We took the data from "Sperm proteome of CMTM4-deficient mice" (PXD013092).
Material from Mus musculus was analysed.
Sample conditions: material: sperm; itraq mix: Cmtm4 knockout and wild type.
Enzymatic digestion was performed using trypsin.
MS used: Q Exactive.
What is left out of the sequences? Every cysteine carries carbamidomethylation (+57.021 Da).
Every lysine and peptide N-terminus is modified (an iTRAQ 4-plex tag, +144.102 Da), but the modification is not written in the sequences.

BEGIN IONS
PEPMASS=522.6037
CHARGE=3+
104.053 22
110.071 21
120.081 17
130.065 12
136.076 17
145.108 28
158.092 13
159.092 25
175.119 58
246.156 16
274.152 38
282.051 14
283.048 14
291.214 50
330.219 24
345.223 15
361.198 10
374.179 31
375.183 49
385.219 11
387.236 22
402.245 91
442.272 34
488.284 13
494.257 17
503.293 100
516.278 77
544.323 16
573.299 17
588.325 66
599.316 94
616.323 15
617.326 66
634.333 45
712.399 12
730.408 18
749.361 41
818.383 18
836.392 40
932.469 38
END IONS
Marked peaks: {"y1": 175.119, "y3": 345.223, "y4": 402.245, "y5": 503.293, "y6": 634.333, "y7": 749.361, "y7²⁺": 375.183, "y8": 836.392, "b1": 274.152, "b2": 387.236, "b3": 516.278, "b4": 617.326, "b5": 730.408, "b7": 932.469, "y1-NH3": 158.092, "y4-NH3": 385.219, "y6-H2O": 616.323, "y8-H2O": 818.383, "b4-H2O": 599.316, "b5-H2O": 712.399, "a1": 246.156, "a3": 488.284, "imm M": 104.053, "tag ion": 145.108}
Assignment: ELETLSDMTGGLR
Estimated probability: 0.99
Formula: C62[13C]3H112N17[15N]O24S
Calculated mass: 1564.7889 Da
Matched intensity: 71%
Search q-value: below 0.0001
Neutral mass: 1564.789 Da
Order not shown by the fragments: G11-L12